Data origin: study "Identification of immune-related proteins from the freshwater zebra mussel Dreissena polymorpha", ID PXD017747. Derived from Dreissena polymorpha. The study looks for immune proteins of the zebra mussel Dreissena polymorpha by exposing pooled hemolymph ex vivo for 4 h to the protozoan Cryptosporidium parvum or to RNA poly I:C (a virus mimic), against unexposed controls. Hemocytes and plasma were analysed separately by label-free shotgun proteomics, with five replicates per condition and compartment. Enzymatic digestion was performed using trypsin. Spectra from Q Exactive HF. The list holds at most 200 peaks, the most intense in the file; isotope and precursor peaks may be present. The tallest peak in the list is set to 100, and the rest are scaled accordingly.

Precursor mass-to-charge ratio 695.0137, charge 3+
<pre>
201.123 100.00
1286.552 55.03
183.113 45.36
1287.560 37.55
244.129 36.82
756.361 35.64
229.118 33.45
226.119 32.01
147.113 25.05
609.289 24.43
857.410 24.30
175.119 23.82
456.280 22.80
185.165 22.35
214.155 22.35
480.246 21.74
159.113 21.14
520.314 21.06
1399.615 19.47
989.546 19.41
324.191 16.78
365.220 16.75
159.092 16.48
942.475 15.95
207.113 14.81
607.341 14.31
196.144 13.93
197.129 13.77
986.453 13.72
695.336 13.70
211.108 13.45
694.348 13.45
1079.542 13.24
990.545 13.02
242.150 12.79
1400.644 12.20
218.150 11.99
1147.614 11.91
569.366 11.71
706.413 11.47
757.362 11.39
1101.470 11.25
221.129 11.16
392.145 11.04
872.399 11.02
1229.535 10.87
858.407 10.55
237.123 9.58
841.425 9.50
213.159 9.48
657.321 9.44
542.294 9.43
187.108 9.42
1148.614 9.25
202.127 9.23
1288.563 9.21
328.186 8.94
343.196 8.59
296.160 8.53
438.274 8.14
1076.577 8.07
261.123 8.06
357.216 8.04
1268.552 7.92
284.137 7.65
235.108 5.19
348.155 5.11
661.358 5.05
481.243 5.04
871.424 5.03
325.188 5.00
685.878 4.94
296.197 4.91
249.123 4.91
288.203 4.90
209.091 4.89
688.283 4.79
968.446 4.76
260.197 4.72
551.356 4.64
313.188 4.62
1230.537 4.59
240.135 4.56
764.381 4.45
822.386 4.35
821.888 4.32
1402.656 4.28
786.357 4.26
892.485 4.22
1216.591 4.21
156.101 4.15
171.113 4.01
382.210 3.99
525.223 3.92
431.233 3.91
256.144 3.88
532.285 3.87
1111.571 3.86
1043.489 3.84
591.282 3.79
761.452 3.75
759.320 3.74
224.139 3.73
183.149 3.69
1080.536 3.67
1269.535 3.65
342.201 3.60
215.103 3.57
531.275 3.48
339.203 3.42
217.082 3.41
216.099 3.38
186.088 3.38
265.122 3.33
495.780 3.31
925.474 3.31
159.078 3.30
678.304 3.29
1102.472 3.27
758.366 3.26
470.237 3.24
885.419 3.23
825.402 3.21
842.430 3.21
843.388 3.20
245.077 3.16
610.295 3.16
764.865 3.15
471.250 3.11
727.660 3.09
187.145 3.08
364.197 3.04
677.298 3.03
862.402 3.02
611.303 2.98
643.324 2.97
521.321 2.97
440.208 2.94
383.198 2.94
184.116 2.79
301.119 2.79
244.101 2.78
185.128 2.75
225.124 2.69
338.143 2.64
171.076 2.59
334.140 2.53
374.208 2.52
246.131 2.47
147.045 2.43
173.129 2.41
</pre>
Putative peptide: EVIVDKIGGADETFEDFAK
Probability correct: 99%
Alternative assignments: none in contention
Modifications: none
Molecular formula: C93H143N21O33
Calculated monoisotopic mass: 2082.0157 Da
Mass error: +1.7 ppm
Bonds covered: 16 of 18
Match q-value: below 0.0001
Labelled peaks: 147.113 is y1, 218.150 is y2, 365.220 is y3, 183.113 is y3²⁺, 480.246 is y4, 609.289 is y5, 756.361 is y6, 857.410 is y7, 986.453 is y8, 1101.470 is y9, 1229.535 is y11, 1286.552 is y12, 1399.615 is y13, 764.381 is y14²⁺, 821.888 is y15²⁺, 871.424 is y16²⁺, 229.118 is b2, 342.201 is b3, 591.282 is y5-H2O, 968.446 is y8-H2O, 1268.552 is y12-H2O, 1269.535 is y12-NH3, 862.402 is y16-H2O²⁺, 211.108 is b2-H2O, 324.191 is b3-H2O, 201.123 is a2, 171.113 is int IG, 185.165 is int VI-CO, 186.088 is int GGA, 187.108 is int VD-CO, 213.159 is int VI, 215.103 is int VD, 217.082 is int DE-CO, 221.129 is int TF-CO, 244.129 is int DK, 245.077 is int DE, 249.123 is int TF, 328.186 is int IVD, 334.140 is int DFA, 343.196 is int VDK, 357.216 is int DKI, 392.145 is int FED, 456.280 is int IVDK, 202.127 is a2+i, 610.295 is y5+i, 757.362 is y6+i, 758.366 is y6+2i, 822.386 is y15²⁺+i, 858.407 is y7+i, 1102.472 is y9+i, 1230.537 is y11+i, 1287.560 is y12+i, 1288.563 is y12+2i